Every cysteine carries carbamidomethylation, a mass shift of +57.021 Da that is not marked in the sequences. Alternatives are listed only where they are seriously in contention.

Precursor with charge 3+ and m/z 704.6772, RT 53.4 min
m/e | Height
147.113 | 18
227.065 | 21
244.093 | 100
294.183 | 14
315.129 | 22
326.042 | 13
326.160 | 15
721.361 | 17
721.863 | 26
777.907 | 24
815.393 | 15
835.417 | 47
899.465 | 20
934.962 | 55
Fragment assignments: 147.113 y1, 227.065 b2-NH3, 244.093 b2, 294.183 y2, 315.129 b3, 721.361 y12++, 721.863 y12++ iso1, 777.907 y13++, 815.393 y7, 835.417 y14++, 934.962 y16++
Suggested sequence: DQAQDIANRVWFSEASFK, 0.90
Modified residues: none
Formula: C94H138N26O30
Share of listed intensity explained: 88%
Bonds covered: 8 of 17
Source protein: Carboxy-terminal processing protease (CCNA_03548, A0A0H3CF90)
Neutral mass: 2111.010 Da

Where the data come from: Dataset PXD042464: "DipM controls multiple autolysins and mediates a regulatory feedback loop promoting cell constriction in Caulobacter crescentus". The origin of the sample is Caulobacter vibrioides. Sample details: strain: NA1000 derivative; material: cells; extract: anti-FLAG co-immunoprecipitation after formaldehyde crosslinking. Protease for the digest: trypsin. MS/MS on Q Exactive Plus, fragmentation by HCD.